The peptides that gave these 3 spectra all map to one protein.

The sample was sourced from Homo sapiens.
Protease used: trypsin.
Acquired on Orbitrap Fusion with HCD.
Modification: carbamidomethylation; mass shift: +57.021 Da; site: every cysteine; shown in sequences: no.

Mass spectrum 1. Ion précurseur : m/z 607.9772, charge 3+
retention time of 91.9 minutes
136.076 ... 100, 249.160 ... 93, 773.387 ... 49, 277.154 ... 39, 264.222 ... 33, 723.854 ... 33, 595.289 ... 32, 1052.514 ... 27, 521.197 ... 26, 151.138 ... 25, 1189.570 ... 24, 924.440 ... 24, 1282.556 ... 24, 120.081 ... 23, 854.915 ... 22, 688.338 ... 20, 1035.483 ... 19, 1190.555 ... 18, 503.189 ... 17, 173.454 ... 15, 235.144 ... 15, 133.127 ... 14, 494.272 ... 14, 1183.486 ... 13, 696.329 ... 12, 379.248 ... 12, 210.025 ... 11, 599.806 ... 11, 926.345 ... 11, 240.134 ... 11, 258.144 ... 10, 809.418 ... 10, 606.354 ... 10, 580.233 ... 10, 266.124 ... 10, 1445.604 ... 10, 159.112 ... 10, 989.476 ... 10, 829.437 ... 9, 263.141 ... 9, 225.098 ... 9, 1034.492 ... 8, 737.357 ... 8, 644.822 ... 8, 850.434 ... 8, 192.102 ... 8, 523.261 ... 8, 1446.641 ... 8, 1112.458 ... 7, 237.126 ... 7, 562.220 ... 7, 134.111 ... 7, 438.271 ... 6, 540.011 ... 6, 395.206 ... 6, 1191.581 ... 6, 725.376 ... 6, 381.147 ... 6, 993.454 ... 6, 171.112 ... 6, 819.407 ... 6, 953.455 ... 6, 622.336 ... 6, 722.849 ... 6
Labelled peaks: 151.138 y1; 264.222 y2; 379.248 y3; 494.272 y4; 696.329 y6; 809.418 y7; 924.440 y8; 1052.514 y9; 1189.570 y10; 595.289 y10^2; 644.822 y11^2; 688.338 y12^2; 723.854 y13^2; 773.387 y14^2; 854.915 y15^2; 277.154 b2; 133.127 y1-H2O; 134.111 y1-NH3; 1034.492 y9-H2O; 1035.483 y9-NH3; 249.160 a2; 171.112 int(VA); 235.144 int(YV-CO); 240.134 int(VAS-H2O); 258.144 int(VAS); 263.141 int(YV); 266.124 int(HQ); 395.206 int(ASVH); 136.076 immonium Y
Proposed sequence: IYVASVHQDLSDDDIK(+4)
Posterior probability: 99%
Lower-ranked matches: n/a

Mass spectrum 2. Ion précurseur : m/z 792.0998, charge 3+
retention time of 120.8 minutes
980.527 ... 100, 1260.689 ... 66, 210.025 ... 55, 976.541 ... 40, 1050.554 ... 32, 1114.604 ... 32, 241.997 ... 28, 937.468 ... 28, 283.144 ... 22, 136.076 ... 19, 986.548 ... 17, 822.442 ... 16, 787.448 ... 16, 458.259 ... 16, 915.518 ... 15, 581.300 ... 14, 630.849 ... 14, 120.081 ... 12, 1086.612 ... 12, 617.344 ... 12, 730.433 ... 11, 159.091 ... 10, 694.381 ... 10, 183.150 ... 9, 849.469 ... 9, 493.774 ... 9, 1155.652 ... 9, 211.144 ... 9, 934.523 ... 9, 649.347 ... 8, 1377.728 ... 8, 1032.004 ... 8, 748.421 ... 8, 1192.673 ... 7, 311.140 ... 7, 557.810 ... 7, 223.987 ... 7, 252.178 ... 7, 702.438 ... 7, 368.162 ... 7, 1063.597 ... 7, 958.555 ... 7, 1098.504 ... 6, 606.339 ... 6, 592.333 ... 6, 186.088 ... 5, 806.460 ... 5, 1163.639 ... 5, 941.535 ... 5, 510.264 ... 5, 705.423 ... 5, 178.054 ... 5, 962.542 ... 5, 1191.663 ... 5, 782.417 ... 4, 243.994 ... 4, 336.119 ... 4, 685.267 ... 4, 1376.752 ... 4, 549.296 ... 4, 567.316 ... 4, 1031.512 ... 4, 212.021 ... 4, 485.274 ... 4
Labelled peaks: 252.178 y2; 510.264 y4; 581.300 y5; 694.381 y6; 822.442 y7; 937.468 y8; 1050.554 y9; 1163.639 y10; 1260.689 y11; 630.849 y11^2; 617.344 b6; 730.433 b7; 787.448 b8; 915.518 b9; 458.259 b9^2; 986.548 b10; 493.774 b10^2; 1114.604 b11; 557.810 b11^2; 606.339 b12^2; 549.296 b11-NH3^2; 702.438 a7; 958.555 a10; 1086.612 a11; 183.150 int(PI-CO); 186.088 int(GQ); 211.144 int(PI); 567.316 int(PIIDQ)
Proposed sequence: VGR(+6)PSNIGQAQPIIDQLAEEAR(+6)
Posterior probability: 99%
Lower-ranked matches: n/a

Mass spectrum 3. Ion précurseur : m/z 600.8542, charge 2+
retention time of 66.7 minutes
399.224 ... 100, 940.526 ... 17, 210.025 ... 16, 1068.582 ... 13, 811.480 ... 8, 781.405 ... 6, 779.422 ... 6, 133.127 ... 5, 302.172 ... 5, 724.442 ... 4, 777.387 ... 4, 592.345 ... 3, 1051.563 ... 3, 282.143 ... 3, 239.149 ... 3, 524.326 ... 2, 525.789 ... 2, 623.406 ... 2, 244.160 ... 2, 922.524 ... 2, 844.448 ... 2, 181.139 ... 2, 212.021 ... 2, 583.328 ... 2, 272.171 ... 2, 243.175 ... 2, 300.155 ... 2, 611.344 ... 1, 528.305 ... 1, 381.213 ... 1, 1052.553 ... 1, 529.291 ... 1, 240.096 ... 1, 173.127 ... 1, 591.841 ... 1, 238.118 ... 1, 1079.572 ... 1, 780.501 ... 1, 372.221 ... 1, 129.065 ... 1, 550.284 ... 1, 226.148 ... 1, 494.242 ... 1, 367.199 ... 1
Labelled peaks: 181.139 y1; 524.326 y4; 623.406 y5; 724.442 y6; 811.480 y7; 940.526 y8; 1068.582 y9; 922.524 y8-H2O; 1051.563 y9-NH3; 525.789 y9-H2O^2; 243.175 b2-H2O; 244.160 b2-NH3; 372.221 b3-H2O; 591.841 precursor-H2O^2; 592.345 precursor-NH3^2
Proposed sequence: K(+4)QESTVMVLR(+6)
Posterior probability: 99%
Lower-ranked matches: n/a

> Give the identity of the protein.
Poly(U)-binding-splicing factor PUF60 (PUF60, Q9UHX1).

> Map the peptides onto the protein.
VGRPSNIGQAQPIIDQLAEEAR (202-223), IYVASVHQDLSDDDIK (228-243), KQESTVMVLR (458-467).

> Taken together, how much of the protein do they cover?
The peptides cover 48 of the 559 residues, i.e. 9%.